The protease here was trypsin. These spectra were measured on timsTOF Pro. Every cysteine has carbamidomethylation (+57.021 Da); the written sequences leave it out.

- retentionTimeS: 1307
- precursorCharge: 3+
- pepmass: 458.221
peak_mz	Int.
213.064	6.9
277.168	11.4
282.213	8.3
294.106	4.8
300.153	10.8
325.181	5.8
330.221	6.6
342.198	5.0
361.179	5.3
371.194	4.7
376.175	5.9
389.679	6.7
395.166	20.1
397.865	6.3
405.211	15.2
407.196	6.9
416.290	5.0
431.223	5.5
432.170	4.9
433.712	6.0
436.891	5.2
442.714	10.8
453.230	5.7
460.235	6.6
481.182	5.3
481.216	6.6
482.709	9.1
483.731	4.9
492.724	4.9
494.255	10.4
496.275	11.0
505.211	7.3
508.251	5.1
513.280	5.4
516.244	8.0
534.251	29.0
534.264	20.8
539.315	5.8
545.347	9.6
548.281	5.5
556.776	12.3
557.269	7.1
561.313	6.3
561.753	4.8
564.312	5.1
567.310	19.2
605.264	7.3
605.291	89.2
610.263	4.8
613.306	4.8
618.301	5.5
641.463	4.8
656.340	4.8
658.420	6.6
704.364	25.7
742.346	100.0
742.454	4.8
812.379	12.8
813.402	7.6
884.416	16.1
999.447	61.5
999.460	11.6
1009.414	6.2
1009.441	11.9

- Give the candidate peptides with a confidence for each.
  M[Oxidation]LIDAAHAEETR, very strong

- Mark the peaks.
  m/z 300.153: internal IDA
m/z 371.194: internal IDAA
m/z 395.166: internal DAAH
m/z 405.211: y3
m/z 407.196: y7²⁺
m/z 433.712: y8-H2O²⁺
m/z 436.891: parent-CH4SO³⁺
m/z 442.714: y8²⁺
m/z 496.275: b5-CH4SO
m/z 516.244: y4-H2O
m/z 534.251: y4
m/z 556.776: y10²⁺
m/z 567.310: b6-CH4SO
m/z 605.291: y5
m/z 613.306: y11²⁺
m/z 742.346: y6
m/z 884.416: y8
m/z 999.447: y9

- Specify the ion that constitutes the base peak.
  Ion y6 is the peak at m/z 742.346: the last 6 residues (HAEETR), charge 1+.

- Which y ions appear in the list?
  y3, y4, y5, y6, y7, y8, y9, y10 and y11.

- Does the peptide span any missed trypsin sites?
  No missed cleavages.

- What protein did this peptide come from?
  Ribonuclease E (rne, A0A0H3CAR6), residues 5 to 16.